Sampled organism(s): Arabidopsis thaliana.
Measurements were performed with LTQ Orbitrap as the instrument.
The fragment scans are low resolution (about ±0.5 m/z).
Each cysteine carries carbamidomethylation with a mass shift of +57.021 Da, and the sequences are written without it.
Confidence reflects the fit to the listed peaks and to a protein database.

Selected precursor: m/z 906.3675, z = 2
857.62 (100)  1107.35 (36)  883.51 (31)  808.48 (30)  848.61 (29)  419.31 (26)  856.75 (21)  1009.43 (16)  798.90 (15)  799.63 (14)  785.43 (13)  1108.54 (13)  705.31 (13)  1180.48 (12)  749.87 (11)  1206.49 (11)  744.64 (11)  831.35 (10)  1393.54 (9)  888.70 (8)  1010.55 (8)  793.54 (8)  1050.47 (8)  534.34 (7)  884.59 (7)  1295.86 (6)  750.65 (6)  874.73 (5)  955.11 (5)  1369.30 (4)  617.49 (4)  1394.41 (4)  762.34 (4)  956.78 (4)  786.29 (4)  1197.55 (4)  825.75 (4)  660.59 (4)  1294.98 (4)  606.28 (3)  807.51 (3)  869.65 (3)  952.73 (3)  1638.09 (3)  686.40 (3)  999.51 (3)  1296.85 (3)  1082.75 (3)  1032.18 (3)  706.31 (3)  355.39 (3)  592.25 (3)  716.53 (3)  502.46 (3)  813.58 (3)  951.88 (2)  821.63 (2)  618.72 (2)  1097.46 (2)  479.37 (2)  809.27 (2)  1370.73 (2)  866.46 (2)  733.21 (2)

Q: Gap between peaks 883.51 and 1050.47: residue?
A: Here the gap is 166.96, a match for serine (S) with phosphorylation with its residue mass of 167.00.

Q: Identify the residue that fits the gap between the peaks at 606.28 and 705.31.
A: The step is 99.03; valine (V) has residue mass 99.07 and matches it.

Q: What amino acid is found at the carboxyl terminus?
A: Arginine [R].

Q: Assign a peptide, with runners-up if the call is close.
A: IITDYVGS[Phospho]PAT[Phospho]DPM[Oxidation]R
Confidence: almost certain
Close rivals: none

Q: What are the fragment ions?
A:
mz,ion
419.31,y3
534.34,y4
883.51,y7
1050.47,y8
1107.35,y9
1206.49,y10
793.54,y13^2
606.28,b5
705.31,b6
762.34,b7
1097.46,b10
1393.54,b12
617.49,y5-98
785.43,y7-98
866.46,y7-17
1009.43,y9-98
831.35,b8-98
999.51,b10-98
1180.48,b11-98
1295.86,b12-98
744.64,y13-98^2 or b7-18
857.62,p-98^2
706.31,b6+i
884.59,y7+i
1010.55,y9-98+i
1296.85,b12-98+i
1394.41,b12+i